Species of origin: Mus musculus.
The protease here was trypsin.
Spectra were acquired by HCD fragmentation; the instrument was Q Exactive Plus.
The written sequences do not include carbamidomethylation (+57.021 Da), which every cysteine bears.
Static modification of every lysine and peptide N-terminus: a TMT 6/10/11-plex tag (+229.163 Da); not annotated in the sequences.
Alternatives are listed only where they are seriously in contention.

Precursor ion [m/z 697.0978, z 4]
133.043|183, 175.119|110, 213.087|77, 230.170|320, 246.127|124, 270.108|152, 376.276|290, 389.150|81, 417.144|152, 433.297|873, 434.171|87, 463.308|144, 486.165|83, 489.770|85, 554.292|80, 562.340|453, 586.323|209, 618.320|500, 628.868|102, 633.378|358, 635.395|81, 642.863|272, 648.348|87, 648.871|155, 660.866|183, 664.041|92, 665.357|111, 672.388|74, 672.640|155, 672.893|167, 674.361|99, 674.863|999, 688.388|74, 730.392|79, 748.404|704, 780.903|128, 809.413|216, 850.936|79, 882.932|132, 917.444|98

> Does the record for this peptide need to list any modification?
Reportable modification: yes; oxidation on M1 and oxidation on M11.

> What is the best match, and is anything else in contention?
M[Oxidation]EKDEQIPDGM[Oxidation]CIDAEGK - secure, 99%

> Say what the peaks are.
133.04 → C(cam) immonium
213.09 → int(PD)
230.17 → whole tag
270.11 → int(PDG)
376.28 → y1
389.15 → int(CID)
417.14 → int(PDGM[Oxidation])
433.30 → y2
489.77 → b4^2
554.29 → b5^2
562.34 → y3
618.32 → b6^2
633.38 → y4
674.86 → b7^2
730.39 → y5-18
748.40 → y5
780.90 → b9^2
809.41 → b10^2
882.93 → b11^2

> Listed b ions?
b4, b5, b6, b7, b9, b10 and b11.